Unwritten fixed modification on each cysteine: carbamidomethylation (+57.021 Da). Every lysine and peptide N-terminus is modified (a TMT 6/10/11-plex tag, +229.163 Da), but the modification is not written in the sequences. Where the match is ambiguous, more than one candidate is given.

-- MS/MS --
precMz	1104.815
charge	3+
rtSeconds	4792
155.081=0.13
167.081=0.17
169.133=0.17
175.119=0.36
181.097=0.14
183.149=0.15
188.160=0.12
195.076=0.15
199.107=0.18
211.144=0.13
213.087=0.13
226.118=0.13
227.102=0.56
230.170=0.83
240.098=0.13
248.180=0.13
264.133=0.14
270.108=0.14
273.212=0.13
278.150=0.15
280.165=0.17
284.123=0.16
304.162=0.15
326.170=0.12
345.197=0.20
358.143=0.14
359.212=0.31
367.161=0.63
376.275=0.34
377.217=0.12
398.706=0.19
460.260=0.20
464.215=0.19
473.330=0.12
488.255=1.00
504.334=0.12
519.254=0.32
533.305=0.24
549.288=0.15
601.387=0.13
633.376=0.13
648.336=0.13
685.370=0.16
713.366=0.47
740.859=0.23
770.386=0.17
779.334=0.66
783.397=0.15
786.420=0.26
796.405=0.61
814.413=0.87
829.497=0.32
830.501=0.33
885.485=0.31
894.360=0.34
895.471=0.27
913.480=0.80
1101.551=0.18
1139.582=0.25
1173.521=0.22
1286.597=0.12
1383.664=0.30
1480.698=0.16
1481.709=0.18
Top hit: EEPQTVPEMPGET[+79.9663]PPLS[+79.9663]PIDMESQER (secure, 99%)
Monoisotopic mass: 3311.4219 Da | Explained intensity: 66% | Cleavages seen: 11 of 25 | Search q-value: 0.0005 | Observed mass: 3311.423 Da
Labelled peaks:
internal PG: 155.08
y1: 175.12
internal PL-CO: 183.15
internal EP-CO: 199.11
internal PL: 211.14
internal PQ: 226.12
internal EP: 227.10
cleaved tag: 230.17
internal PGE: 284.12
y2: 304.16
internal VPE: 326.17
internal PEM: 358.14
b1: 359.21
a2: 460.26
b2: 488.26
y4: 519.25
a4: 685.37
b4: 713.37
y13-H3PO4 2+: 740.86
y6: 779.33
a5: 786.42
b5-H2O: 796.41
b5: 814.41
a6: 885.49
y7: 894.36
b6-H2O: 895.47
b6: 913.48
b8: 1139.58
y10-H3PO4: 1173.52
y11-H3PO4: 1286.60
y12-H3PO4: 1383.66
y13-H3PO4: 1480.70
y13-H3PO4 isotope: 1481.71

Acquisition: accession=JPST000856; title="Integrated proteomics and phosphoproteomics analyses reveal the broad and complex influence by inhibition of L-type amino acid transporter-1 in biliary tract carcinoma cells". The sample is from Homo sapiens. Sample conditions: strain: KKU-213; material: biliary tract cancer cells; extract: IMAC phosphopeptide enrichment. Proteolytic enzyme: trypsin. Tandem mass spectra were obtained on Q Exactive.